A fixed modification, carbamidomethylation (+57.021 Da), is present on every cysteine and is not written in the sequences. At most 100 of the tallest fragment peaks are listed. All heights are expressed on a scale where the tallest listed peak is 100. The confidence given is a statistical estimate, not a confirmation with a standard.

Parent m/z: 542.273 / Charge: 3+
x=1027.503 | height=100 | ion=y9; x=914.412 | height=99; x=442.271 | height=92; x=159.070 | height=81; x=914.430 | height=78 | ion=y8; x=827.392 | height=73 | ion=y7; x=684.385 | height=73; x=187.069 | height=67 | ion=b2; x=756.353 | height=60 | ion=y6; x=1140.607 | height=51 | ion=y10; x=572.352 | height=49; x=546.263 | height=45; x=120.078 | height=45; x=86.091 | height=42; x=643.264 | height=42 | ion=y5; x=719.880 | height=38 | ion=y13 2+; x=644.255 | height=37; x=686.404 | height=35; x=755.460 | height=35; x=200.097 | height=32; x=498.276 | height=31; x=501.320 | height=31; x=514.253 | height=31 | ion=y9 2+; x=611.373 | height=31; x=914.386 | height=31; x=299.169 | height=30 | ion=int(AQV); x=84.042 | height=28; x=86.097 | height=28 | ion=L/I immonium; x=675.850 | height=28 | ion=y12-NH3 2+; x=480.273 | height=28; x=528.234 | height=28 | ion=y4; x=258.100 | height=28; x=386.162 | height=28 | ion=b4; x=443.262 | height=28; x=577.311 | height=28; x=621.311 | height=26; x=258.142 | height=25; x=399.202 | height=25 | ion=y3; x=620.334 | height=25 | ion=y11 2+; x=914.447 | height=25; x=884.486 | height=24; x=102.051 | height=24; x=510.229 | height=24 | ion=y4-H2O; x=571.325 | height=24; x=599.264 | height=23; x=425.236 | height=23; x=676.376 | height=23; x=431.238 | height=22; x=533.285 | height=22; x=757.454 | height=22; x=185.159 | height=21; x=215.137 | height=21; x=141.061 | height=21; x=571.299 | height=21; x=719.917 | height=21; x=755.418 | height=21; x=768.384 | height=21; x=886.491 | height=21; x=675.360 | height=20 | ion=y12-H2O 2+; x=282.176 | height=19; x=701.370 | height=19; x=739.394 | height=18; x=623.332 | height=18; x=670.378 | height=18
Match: DAAQVILSAIDEHDK
Certainty: secure
Could also be: -
Modified residues: none
Molecular formula: C69H113N19O26
Intensity explained: 35%
Bonds covered: 10 of 14
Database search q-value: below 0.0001
Protein match: VWFA and cache domain-containing protein 1 (CACHD1, Q5VU97)
Residues: 249-263
Species: Homo sapiens
Order taken from the database: D1-A2, A3-Q4, H13-K15

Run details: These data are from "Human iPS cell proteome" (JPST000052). Sample from Homo sapiens. Proteome profiling of a human induced pluripotent stem cell line by one-shot nano LC-MS/MS using meter-scale monolithic silica capillary columns. The study assesses the depth and speed of single-run proteome analysis rather than comparing biological conditions. Conditions of this sample: strain: 201B7 (induced pluripotent stem cell line); material: cells. Protein digestion was performed with trypsin. Measurements were performed with TripleTOF 5600 as the instrument.